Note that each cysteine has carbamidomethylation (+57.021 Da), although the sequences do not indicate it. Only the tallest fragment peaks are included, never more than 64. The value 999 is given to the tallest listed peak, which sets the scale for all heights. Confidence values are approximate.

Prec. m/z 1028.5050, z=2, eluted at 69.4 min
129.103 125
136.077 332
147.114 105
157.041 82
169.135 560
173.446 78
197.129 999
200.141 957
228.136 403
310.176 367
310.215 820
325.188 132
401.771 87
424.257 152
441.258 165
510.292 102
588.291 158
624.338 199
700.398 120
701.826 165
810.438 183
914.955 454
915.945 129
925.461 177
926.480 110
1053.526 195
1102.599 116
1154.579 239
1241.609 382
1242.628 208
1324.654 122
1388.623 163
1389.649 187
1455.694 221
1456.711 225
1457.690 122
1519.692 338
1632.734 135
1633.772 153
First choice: NIPVIMM[Oxidation]STQDSVNTVYK, favoured; NIPVIM[Oxidation]MSTQDSVNTVYK, outside chance
Precursor neutral mass: 2054.995 Da
Fragment matches, taking the likeliest candidate: y1-H2O (129.103), immonium Y (136.077), y1 (147.114), int(PV-CO) (169.135), int(PV) (197.129), a2 (200.141), b2 (228.136), y2 (310.176), int(IPV) (310.215), b3 (325.188), b4 (424.257), int(PVIM) (441.258), y4 (510.292), int(PVIMM[Oxidation]) (588.291), y5 (624.338), y7 (810.438), y16 2+ (914.955), y8 (925.461), y9 (1053.526), y10 (1154.579), y11 (1241.609), y12 (1388.623), y13 (1519.692), y14 (1632.734)

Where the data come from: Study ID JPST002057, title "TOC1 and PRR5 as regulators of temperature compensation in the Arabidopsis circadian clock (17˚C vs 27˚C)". Taxon: Arabidopsis thaliana. The study asks how the Arabidopsis circadian clock keeps a near-24 h period across ambient temperatures, focusing on the clock repressors TOC1 and PRR5 and their temperature-dependent ubiquitination and degradation by the E3 ligase LKP2. The proteins were cleaved with trypsin. Run on Orbitrap Exploris 480, fragmented with HCD.